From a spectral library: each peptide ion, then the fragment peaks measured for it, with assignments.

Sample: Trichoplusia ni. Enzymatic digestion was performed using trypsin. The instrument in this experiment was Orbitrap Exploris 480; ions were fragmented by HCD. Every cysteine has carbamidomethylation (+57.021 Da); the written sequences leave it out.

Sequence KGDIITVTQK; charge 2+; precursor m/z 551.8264
129.102[42](y1-18) 130.086[11](y1-17) 141.102[9] 147.113[19](y1) 155.118[13] 169.097[2](b2-17) 183.113[15] 186.123[3](b2)
187.144[1] 195.076[2] 200.139[100] 201.124[2] 211.108[2] 212.103[2] 213.123[1] 215.139[2]
228.134[14] 230.113[12] 239.150[3] 240.134[6] 242.150[3] 257.161[9](y2-18) 258.144[15](y2-17) 259.092[2]
266.149[2] 270.145[2] 275.171[13](y2) 283.140[1](b3-18) 284.124[4](b3-17) 284.161[2] 286.139[3](int(GDI)) 301.150[8](b3)
311.171[2](int(VTQ-18)) 323.172[1] 329.182[3](int(VTQ)) 353.182[2] 354.165[1] 359.156[5] 359.192[1](y3-17) 370.125[2]
372.175[4] 376.218[13](y3) 386.239[5](a4) 387.151[2] 388.255[10] 397.208[2](b4-17) 399.187[2] 399.224[1](int(GDII))
405.737[2](b8-18^2) 414.234[5](b4) 468.244[2] 470.187[2] 475.287[4](y4) 482.225[2] 488.198[10] 490.755[2]
499.285[1] 499.324[4](a5) 500.233[2] 500.272[2] 508.931[2] 510.290[1](b5-17) 517.297[7] 523.287[1]
527.318[6](b5) 533.273[1] 534.807[1] 542.825[3](parent-18^2) 543.316[9](parent-17^2) 576.335[11](y5) 581.329[2] 583.272[2]
593.331[1] 601.282[4] 610.356[3](b6-18) 611.262[2] 628.374[6] 646.340[14] 689.418[10](y6) 699.440[2](a7)
709.426[3](b7-18) 727.435[8](b7) 729.345[2] 756.388[3] 757.373[8] 774.398[9] 802.505[5](y7) 810.473[4](b8-18)
822.399[1] 828.483[5](b8) 857.438[2] 858.424[4] 875.446[59] 900.502[1](y8-17) 917.528[4](y8) 956.541[4](b9)
957.528[3](y9-17) 974.551[18](y9) 980.504[2] 998.514[12]
Confidence in the match: 0.99

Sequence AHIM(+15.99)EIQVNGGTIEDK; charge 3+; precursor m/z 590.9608
129.102[56](y1-18) 147.113[61](y1) 209.103[40](b2) 243.000[28] 322.188[35](b3) 342.181[77] 373.173[49](y3-18) 391.183[52](y3)
400.676[31] 409.432[27] 469.221[45](b4) 570.273[33](a5) 581.656[30] 598.267[100](b5) 711.346[81](b6) 719.358[77](y7)
819.422[31] 833.400[72](y8) 839.408[38](b7) 1032.918[37] 1318.625[31]
Confidence in the match: 0.99